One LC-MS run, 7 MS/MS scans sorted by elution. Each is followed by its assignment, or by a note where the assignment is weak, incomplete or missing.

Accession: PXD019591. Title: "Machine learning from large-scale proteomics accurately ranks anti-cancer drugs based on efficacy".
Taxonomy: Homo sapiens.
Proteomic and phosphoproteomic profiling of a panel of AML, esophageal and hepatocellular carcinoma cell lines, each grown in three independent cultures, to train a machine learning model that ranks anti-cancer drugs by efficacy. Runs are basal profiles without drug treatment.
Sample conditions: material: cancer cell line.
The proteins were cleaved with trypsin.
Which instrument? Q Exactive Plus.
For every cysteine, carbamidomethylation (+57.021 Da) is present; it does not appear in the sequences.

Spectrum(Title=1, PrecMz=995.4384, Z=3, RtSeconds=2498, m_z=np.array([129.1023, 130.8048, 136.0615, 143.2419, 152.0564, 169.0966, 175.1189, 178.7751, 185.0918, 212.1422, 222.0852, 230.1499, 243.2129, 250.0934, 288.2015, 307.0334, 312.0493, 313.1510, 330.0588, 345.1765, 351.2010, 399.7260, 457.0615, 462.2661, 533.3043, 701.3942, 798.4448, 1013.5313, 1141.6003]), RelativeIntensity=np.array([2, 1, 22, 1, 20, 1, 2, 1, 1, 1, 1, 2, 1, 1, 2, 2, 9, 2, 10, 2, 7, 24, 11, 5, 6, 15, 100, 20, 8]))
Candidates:
* TKDQPDGSSLS(ph)PAQS(ph)PSQSQPPAASSLR (prob. 40%)
* TKDQPDGSS(ph)LSPAQS(ph)PSQSQPPAASSLR (prob. 10%)
* TKDQPDGS(ph)SLSPAQS(ph)PSQSQPPAASSLR (prob. 10%)
* TKDQPDGS(ph)SLS(ph)PAQSPSQSQPPAASSLR (prob. 5%)
* none of these (prob. 35%)
Annotation, taking the likeliest candidate:
mz,ion
175.1189,y1
288.2015,y2
462.2661,y4
533.3043,y5
701.3942,y7
351.2010,y7++
798.4448,y8
399.7260,y8++
1013.5313,y10
1141.6003,y11
230.1499,b2
345.1765,b3
212.1422,b2-H2O
169.0966,internal-PA
185.0918,internal-PS
313.1510,internal-PSQ

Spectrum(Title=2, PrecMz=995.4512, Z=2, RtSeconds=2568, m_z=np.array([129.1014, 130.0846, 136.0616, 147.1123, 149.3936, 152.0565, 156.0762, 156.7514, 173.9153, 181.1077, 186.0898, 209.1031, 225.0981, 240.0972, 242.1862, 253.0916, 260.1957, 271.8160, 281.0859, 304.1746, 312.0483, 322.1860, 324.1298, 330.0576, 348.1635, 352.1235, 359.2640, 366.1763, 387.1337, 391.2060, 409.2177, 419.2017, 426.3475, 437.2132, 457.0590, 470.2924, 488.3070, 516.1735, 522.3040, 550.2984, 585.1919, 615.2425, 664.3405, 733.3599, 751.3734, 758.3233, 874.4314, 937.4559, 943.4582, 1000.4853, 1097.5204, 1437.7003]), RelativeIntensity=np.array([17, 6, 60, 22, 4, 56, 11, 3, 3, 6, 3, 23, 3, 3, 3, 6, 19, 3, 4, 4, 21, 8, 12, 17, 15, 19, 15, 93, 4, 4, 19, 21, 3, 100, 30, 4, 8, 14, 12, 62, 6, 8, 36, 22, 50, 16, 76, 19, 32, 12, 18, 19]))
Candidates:
* LDHALNSPTS(ph)PCEEVIK (prob. 90%)
* LDHALNSPT(ph)SPCEEVIK (prob. 5%)
Annotation, taking the likeliest candidate:
mz,ion
147.1123,y1
260.1957,y2
359.2640,y3
488.3070,y4
874.4314,y7
366.1763,b3
437.2132,b4
550.2984,b5
664.3405,b6
751.3734,b7
129.1014,y1-H2O
130.0846,y1-NH3
242.1862,y2-H2O
470.2924,y4-H2O
943.4582,y8-H3PO4
348.1635,b3-H2O
419.2017,b4-H2O
733.3599,b7-H2O
409.2177,a4
522.3040,a5
181.1077,internal-HA-CO
209.1031,internal-HA
225.0981,internal-DH-CO
253.0916,internal-DH
322.1860,internal-HAL
324.1298,internal-DHA
387.1337,internal-PCE
516.1735,internal-PCEE
615.2425,internal-PCEEV

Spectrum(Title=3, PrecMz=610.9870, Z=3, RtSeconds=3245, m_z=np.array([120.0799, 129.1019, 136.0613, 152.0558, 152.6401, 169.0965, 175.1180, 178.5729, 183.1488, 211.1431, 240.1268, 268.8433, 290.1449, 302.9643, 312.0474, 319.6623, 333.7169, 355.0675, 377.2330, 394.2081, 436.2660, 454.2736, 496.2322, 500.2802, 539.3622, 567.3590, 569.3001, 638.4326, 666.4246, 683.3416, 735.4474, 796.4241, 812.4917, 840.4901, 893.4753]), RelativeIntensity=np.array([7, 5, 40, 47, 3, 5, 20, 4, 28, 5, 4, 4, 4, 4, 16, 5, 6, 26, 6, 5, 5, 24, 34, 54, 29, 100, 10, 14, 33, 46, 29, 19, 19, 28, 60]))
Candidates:
* RIPSIVSSPLNS(ph)PLDR (prob. 99%)
Annotation:
mz,ion
175.1180,y1
290.1449,y2
500.2802,y4
496.2322,y8++
454.2736,b4
567.3590,b5
666.4246,b6
333.7169,b6++
377.2330,b7++
840.4901,b8
569.3001,y5-H3PO4
683.3416,y6-H3PO4
796.4241,y7-H3PO4
893.4753,y8-H3PO4
436.2660,b4-H2O
735.4474,b7-H2O
539.3622,a5
638.4326,a6
812.4917,a8
183.1488,internal-IP-CO
211.1431,internal-IP

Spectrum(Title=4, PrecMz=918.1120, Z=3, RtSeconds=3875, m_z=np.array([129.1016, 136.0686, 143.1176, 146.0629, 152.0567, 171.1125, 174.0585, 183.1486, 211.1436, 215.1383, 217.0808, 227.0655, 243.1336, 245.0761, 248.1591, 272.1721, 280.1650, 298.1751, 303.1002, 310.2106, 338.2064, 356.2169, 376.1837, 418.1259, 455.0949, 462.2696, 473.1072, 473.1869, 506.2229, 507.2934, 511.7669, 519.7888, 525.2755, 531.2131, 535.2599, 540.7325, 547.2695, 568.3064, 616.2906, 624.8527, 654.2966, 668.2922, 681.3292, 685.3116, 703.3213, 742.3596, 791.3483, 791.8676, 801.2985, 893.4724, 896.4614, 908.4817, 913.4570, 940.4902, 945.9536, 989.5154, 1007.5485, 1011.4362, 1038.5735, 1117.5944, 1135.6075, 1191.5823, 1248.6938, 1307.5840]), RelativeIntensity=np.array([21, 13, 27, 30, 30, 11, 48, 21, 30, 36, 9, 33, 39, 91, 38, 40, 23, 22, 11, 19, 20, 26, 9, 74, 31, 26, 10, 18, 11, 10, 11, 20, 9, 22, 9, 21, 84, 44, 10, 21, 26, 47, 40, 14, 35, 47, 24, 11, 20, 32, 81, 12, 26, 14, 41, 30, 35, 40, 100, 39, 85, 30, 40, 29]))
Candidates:
* ELLVSQHTVQLVGGLS(ph)PLSS(ph)PSDTK (prob. 90%)
* ELLVSQHTVQLVGGLS(ph)PLS(ph)SPSDTK (prob. 10%)
Annotation, taking the likeliest candidate:
mz,ion
248.1591,y2
547.2695,y5
801.2985,y7
1011.4362,y9
506.2229,y9++
243.1336,b2
356.2169,b3
908.4817,b8
1007.5485,b9
1135.6075,b10
568.3064,b10++
1248.6938,b11
624.8527,b11++
129.1016,y1-H2O
616.2906,y6-H3PO4
703.3213,y7-H3PO4
913.4570,y9-H3PO4
540.7325,y10-H3PO4++
1307.5840,y13-H3PO4
654.2966,y13-H3PO4++
338.2064,b3-H2O
1117.5944,b10-H2O
215.1383,a2
280.1650,internal-PLS-H2O
298.1751,internal-PLS

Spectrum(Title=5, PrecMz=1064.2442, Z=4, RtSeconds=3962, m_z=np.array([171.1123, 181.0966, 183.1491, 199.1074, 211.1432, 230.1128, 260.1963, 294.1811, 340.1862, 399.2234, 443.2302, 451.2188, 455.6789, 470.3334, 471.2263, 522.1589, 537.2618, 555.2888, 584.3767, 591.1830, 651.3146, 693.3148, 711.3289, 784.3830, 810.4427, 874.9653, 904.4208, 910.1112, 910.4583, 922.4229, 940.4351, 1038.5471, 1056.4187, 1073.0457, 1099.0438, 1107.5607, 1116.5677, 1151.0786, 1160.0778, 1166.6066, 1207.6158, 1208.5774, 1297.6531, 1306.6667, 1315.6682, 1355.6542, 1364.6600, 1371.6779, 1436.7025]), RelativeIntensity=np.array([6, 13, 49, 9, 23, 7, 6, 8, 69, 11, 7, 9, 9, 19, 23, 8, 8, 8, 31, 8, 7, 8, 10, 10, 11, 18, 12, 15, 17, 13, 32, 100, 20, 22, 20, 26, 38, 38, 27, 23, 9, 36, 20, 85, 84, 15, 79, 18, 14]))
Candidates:
* SSS(ph)PTSSLTQPIEMPTLSSS(ph)PTEERPTVGPGQQDNPLLK (prob. 45%)
* SS(ph)SPTSSLTQPIEMPTLSSS(ph)PTEERPTVGPGQQDNPLLK (prob. 10%)
* SSSPTSS(ph)LTQPIEMPTLSSS(ph)PTEERPTVGPGQQDNPLLK (prob. 5%)
* SSSPTS(ph)SLTQPIEMPTLSSS(ph)PTEERPTVGPGQQDNPLLK (prob. 5%)
* none of these (prob. 35%)
Annotation, taking the likeliest candidate:
mz,ion
260.1963,y2
470.3334,y4
584.3767,y5
1166.6066,y11
810.4427,y15++
874.9653,y16++
1038.5471,y19++
1364.6600,y25++
910.1112,y25+++
1056.4187,b10
1073.0457,y20-H3PO4++
1116.5677,y21-H3PO4++
1160.0778,y22-H3PO4++
1315.6682,y25-H3PO4++
1355.6542,y25-H2O++
522.1589,b5-H2O
171.1123,internal-PT-CO
181.0966,internal-PT-H2O
183.1491,internal-PI-CO
199.1074,internal-PT
211.1432,internal-PI
230.1128,internal-TQ
340.1862,internal-PIE
399.2234,internal-PTLS
443.2302,internal-MPTL
471.2263,internal-PIEM

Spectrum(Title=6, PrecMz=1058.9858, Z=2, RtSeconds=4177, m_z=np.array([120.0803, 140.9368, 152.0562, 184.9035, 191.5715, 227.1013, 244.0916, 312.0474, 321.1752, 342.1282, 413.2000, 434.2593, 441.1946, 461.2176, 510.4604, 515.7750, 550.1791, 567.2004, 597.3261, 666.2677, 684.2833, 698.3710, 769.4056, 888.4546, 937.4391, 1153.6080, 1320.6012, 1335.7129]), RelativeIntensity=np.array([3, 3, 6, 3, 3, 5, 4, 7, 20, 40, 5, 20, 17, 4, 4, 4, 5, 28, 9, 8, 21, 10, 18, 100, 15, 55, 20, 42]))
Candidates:
* ENPEDVLS(ph)PTSVATYLSSK (prob. 99%)
Annotation:
mz,ion
321.1752,y3
434.2593,y4
597.3261,y5
698.3710,y6
769.4056,y7
1153.6080,y11
1320.6012,y12
937.4391,y17++
244.0916,b2
684.2833,b6
1335.7129,y13-H3PO4
888.4546,y17-H3PO4++
567.2004,b5-H2O
666.2677,b6-H2O
227.1013,internal-PE
342.1282,internal-PED
441.1946,internal-PEDV

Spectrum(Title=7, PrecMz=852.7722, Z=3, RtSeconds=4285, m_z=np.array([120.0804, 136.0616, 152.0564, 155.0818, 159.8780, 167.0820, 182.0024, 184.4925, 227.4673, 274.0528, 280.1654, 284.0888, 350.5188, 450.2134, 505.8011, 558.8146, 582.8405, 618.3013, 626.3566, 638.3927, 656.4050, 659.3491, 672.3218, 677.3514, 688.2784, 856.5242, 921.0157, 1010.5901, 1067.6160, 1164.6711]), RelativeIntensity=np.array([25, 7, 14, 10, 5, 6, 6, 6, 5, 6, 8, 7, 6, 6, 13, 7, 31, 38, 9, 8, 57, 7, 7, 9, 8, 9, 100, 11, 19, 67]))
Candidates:
* APS(ph)PPWPPQGPLSPGPGSLPLSIAR (prob. 90%)
Annotation:
mz,ion
656.4050,y6
856.5242,y8
1010.5901,y10
505.8011,y10++
1067.6160,y11
1164.6711,y12
582.8405,y12++
626.3566,y13++
921.0157,y19++
638.3927,y6-H2O
618.3013,b6-H3PO4
155.0818,internal-GP